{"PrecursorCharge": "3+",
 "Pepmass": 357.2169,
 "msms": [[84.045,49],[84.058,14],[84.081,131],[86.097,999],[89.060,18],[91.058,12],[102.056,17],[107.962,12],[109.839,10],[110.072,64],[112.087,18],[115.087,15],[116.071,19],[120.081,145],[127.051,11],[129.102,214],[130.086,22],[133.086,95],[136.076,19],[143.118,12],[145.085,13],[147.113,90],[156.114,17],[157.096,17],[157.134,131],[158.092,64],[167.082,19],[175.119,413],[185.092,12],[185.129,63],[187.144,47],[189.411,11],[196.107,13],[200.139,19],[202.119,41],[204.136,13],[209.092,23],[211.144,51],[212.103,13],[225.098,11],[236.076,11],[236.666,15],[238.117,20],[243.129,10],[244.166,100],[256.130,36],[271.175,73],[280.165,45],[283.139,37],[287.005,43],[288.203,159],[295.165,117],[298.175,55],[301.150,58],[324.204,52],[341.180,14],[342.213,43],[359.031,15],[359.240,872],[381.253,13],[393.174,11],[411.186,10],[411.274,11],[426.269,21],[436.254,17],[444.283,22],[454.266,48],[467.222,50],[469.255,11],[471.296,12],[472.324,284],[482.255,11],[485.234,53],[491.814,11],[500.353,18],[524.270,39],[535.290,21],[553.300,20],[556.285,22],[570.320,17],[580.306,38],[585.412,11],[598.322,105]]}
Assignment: (+57.02)-DKPSLIALR
Certainty: 0.50
Close rivals: DK(+57.02)PSLIALR [0.15]; D(+57.02)KPSLIALR [0.05]
Localization is not certain.
Neutral mass: 1068.629 Da
Annotation (best match): imm K-NH3 84.081, imm L/I 86.097, imm R-NH3 112.087, internal PS-CO 157.096, internal IA-CO 157.134, y1-NH3 158.092, internal PS-H2O 167.082, y1 175.119, internal PS 185.092, internal IA 185.129, y4^2+ 236.666, y2-NH3 271.175, internal PSL-H2O 280.165, b2-H2O 283.139, y2 288.203, internal PSL 298.175, b2 301.150, y3-NH3 342.213, y3 359.240, internal KPSL 426.269, b4-H2O 467.222, y4 472.324, b4 485.234, b5-H2O 580.306, y5 585.412, b5 598.322

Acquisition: The material is from Verticillium dahliae JR2. Experimental condition: strain: JR2; material: mycelium; medium: simulated xylem medium; time: 2 days; extract: GFP pull-down eluate. The digesting enzyme was trypsin. Mass spectrometer: Q Exactive HF. The software merged each recognised isotope cluster into one peak at charge 1.